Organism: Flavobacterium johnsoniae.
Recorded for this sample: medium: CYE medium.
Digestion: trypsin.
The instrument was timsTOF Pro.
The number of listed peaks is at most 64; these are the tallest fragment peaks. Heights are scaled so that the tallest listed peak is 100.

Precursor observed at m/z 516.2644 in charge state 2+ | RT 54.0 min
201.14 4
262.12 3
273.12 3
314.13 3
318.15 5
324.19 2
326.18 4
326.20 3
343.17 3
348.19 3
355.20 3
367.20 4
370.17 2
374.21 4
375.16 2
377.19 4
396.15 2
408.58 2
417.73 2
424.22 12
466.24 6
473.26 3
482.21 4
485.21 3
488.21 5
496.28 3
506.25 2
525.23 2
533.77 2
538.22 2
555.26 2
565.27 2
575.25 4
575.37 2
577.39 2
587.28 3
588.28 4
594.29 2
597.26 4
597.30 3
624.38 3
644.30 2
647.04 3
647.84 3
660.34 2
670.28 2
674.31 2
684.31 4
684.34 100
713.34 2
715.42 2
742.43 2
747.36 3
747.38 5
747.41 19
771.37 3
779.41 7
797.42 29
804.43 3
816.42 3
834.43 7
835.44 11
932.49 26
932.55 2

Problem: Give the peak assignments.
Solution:
- y3 +YGK, 367.20
- y4 +G, 424.22
- y5 +Y, 587.28
- y6 +P, 684.34
- y7 +L, 797.42
- b3 +SFL, 348.19
- internal PYG, 318.15
- internal LPY, 374.21

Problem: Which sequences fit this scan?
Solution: SFLPYGYGK
Probability: 99%
Not ruled out: none found

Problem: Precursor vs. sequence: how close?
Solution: We calculate m/z 516.2635, so the error is +1.8 ppm.

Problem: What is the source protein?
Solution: Methyltransferase domain-containing protein (SAMN05444388_101144, A0A1M6RNV2), residues 48 to 56 (not unique: other genes encoding it, 1).

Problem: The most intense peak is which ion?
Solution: m/z 684.34 is assigned as y6, that is, the last 6 residues (PYGYGK), charge 1+.